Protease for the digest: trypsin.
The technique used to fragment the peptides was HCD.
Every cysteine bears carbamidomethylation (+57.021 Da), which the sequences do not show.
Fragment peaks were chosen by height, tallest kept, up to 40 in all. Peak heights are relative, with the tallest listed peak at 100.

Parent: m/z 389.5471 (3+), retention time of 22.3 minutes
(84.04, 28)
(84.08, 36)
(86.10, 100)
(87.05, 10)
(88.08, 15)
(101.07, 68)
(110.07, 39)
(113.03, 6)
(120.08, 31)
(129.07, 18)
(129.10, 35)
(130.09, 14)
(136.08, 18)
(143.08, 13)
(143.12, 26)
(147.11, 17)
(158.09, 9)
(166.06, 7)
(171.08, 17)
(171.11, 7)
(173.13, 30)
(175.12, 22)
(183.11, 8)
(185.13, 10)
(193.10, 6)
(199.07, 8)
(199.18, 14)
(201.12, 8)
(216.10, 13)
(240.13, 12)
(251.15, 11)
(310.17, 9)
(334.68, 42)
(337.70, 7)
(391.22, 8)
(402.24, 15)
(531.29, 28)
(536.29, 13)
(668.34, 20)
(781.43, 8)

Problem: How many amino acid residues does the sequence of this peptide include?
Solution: The peptide is 10 residues long.

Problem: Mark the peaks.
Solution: {"y1": 175.12, "y3": 402.24, "y4": 531.29, "y5": 668.34, "y5++": 334.68, "y6": 781.43, "y6++": 391.22, "b2": 216.10, "y1-NH3": 158.09, "b2-NH3": 199.07, "immonium E-H2O": 84.04, "immonium L/I": 86.10, "immonium N": 87.05, "immonium Q": 101.07, "immonium H": 110.07}

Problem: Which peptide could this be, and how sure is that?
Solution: TNAVIHEVQR
Confidence in the match: very likely
Could also be: TNAVLHEVQR (long shot)
Leucine and isoleucine cannot be told apart here.